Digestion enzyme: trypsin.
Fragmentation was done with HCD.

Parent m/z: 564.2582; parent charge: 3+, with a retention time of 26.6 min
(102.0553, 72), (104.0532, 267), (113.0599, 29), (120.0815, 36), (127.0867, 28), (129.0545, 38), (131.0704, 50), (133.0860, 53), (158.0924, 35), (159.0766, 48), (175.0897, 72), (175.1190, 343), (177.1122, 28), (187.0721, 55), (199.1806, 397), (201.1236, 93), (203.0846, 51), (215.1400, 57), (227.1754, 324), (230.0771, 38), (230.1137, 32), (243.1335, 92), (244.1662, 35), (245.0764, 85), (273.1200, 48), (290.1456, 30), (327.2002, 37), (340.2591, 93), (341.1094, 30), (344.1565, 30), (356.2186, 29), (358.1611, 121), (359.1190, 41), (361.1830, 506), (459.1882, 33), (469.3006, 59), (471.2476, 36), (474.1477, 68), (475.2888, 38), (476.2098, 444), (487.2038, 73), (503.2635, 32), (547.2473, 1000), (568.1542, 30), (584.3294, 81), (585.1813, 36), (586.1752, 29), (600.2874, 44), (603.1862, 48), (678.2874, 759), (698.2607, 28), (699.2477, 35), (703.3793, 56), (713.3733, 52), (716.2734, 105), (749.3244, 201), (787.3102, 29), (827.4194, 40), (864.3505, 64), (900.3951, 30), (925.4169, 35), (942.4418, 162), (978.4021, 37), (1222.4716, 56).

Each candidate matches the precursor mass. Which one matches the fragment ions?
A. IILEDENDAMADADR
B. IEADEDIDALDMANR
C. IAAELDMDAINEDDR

Answer: A
Matches (b and y ions) = 17 for A, 2 for B and 2 for C.

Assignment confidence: 99%
Identified fragments: y5 = 547.2473, y6 = 678.2874, y3 = 361.1830, y4 = 476.2098, a2 = 199.1806, y1 = 175.1190, b2 = 227.1754, imm. M = 104.0532, y7 = 749.3244, b8 = 942.4418, int LED = 358.1611, b3 = 340.2591, int LE = 243.1335, int ED = 245.0764, b5 = 584.3294, int LEDE = 487.2038, imm. E = 102.0553, int AM-CO = 175.0897, int DEND = 474.1477, y8 = 864.3505, b4 = 469.3006, int LE-CO = 215.1400, y11 = 1222.4716, int DA = 187.0721, b6 = 713.3733, int AM = 203.0846, y2-NH3 = 273.1200, int DA-CO = 159.0766, int DEN = 359.1190, b7 = 827.4194, int ND = 230.0771, y9 = 978.4021, int ILED = 471.2476, b8-NH3 = 925.4169, y1-NH3 = 158.0924, y4-NH3 = 459.1882, y3-NH3 = 344.1565, y2 = 290.1456, int DEN-H2O = 341.1094, int ILE = 356.2186